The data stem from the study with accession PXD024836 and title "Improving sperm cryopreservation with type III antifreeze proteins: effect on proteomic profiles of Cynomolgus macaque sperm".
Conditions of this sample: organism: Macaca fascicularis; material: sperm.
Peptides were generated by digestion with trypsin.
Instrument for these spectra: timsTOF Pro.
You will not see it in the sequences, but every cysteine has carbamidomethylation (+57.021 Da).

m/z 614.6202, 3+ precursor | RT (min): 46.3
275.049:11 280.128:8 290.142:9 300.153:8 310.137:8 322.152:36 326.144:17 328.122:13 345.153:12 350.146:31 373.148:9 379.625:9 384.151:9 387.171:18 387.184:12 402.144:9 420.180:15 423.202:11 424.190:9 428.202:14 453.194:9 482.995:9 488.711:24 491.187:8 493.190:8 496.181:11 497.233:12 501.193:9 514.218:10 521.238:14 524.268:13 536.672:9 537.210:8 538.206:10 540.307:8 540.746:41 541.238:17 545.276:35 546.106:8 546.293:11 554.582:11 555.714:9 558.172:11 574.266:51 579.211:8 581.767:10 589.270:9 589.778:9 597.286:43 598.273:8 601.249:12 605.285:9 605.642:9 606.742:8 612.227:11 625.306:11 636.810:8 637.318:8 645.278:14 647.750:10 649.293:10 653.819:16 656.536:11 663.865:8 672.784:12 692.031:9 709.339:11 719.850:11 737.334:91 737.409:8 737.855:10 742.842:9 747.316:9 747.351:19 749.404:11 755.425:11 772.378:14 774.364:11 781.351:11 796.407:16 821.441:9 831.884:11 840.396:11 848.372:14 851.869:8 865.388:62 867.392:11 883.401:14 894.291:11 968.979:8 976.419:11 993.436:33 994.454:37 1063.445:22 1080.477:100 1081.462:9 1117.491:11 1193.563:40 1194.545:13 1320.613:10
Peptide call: YWGEIISQQYHFDR
ID confidence: 99%
Mods: none; Formula: C86H116N22O24; Theoretical neutral mass: 1840.8533 Da; Precursor neutral mass: 1840.839 Da
Fragment assignments: 1080.48 y8; 737.33 y5; 865.39 y6; 574.27 y4; 597.29 y9^2; 540.75 y8^2; 1193.56 y9; 322.15 a2; 993.44 y7; 350.15 b2; 488.71 y7-NH3^2; 1063.45 y8-NH3; 653.82 y10^2; 420.18 y3-NH3; 848.37 y6-NH3; 497.23 y7^2; 976.42 y7-NH3; 709.34 y11-H2O^2; 737.86 y12-H2O^2; 649.29 b5; 290.14 y2; 424.19 y6-H2O^2; 373.15 WGE internal; 300.15 GEI internal